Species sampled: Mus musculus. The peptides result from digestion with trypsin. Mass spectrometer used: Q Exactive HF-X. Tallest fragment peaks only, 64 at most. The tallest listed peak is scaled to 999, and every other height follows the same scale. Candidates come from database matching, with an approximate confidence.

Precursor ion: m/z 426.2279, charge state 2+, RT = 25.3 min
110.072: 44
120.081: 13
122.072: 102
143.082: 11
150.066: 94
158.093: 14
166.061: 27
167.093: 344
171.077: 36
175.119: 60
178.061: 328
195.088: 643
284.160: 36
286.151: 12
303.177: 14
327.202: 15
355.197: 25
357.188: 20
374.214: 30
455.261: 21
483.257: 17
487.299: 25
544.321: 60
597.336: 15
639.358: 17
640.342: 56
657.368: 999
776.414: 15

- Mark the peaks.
  175.119 = y1 +R, 303.177 = y3 +GA, 374.214 = y4 +A, 487.299 = y5 +L, 544.321 = y6 +G, 657.368 = y7 +P[Oxidation], 195.088 = b2 +GH, 158.093 = y1-NH3, 286.151 = y3-NH3, 357.188 = y4-NH3, 640.342 = y7-NH3, 167.093 = a2, 143.082 = int(P[Oxidation]G-CO), 171.077 = int(P[Oxidation]G), 284.160 = int(P[Oxidation]GL), 355.197 = int(P[Oxidation]GLA), 483.257 = int(P[Oxidation]GLAGA), 110.072 = immonium H

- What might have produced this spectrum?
  1. GHP[Oxidation]GLAGAR | 0.90

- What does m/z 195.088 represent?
  m/z 195.088 is identified as b2, representing the first 2 residues (GH), charge 1+.